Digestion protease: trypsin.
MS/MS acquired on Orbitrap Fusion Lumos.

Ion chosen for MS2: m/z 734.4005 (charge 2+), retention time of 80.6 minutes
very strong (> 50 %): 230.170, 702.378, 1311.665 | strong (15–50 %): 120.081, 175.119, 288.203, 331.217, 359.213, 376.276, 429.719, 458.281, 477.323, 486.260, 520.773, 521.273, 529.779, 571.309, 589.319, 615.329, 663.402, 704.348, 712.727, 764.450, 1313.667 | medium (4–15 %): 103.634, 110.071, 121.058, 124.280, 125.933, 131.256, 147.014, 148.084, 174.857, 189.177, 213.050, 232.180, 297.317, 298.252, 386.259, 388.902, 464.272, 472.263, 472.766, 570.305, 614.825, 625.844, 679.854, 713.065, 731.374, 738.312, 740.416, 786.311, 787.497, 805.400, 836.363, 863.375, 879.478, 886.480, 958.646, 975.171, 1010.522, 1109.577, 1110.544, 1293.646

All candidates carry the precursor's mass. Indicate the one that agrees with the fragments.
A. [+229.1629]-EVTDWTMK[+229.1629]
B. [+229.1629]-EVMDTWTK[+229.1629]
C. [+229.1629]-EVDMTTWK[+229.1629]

Choose B, [+229.1629]-EVMDTWTK[+229.1629].

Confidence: 0.99
Annotation: whole tag (230.170); a1+ (331.217); b1+ (359.213); y1+ (376.276); b2+ (458.281); y2+ (477.323); b3-H2O+ (571.309); b3+ (589.319); y3+ (663.402); b4+ (704.348); y4+ (764.450); b5+ (805.400); y5+ (879.478); y6+ (1010.522); y7+ (1109.577)